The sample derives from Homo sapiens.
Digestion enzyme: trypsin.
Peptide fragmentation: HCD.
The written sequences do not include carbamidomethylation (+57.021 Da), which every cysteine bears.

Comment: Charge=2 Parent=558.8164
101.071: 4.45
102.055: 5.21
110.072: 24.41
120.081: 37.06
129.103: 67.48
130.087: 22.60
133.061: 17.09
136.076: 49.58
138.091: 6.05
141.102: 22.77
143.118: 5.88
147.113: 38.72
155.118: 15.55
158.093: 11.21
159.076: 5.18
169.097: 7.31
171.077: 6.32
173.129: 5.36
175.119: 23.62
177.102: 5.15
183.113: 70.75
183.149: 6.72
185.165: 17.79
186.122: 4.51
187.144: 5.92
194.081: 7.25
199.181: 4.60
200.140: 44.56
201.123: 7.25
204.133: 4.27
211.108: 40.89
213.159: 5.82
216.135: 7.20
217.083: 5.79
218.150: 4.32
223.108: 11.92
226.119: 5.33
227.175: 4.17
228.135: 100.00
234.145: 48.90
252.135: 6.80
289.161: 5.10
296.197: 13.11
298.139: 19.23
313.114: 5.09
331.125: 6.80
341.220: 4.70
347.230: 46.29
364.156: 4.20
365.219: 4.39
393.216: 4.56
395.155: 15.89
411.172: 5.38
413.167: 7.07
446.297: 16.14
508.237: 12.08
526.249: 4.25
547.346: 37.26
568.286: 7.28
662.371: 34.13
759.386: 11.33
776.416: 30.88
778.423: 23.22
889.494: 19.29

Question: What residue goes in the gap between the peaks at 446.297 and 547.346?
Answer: The match is threonine (T): gap 101.049, residue mass 101.048.

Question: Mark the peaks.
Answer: 129.103 [y1-H2O] | 130.087 [y1-NH3] | 147.113 [y1] | 173.129 [internal TV-CO] | 183.113 [internal TV-H2O] | 185.165 [internal VL-CO] | 200.140 [a2] | 201.123 [internal TV] | 211.108 [b2-NH3] | 213.159 [internal VL] | 216.135 [y2-H2O] | 217.083 [internal N[+0.9840]T] | 228.135 [b2] | 234.145 [y2] | 313.114 [internal NN[+0.9840]T-H2O] | 331.125 [internal NN[+0.9840]T] | 341.220 [b3] | 347.230 [y3] | 446.297 [y4] | 547.346 [y5] | 662.371 [y6] | 759.386 [y7-NH3] | 776.416 [y7] | 889.494 [y8]

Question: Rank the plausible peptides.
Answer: LNLNN[+0.9840]TVLSK (firm, 98%)

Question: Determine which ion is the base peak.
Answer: The m/z 228.135 peak is b2, meaning the first 2 residues (LN), charge 1+.

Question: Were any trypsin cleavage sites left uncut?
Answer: There are none.

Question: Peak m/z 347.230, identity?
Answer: Peak at m/z 347.230, assigned y3: the last 3 residues (LSK), charge 1+.

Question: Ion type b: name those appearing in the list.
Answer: b2 and b3.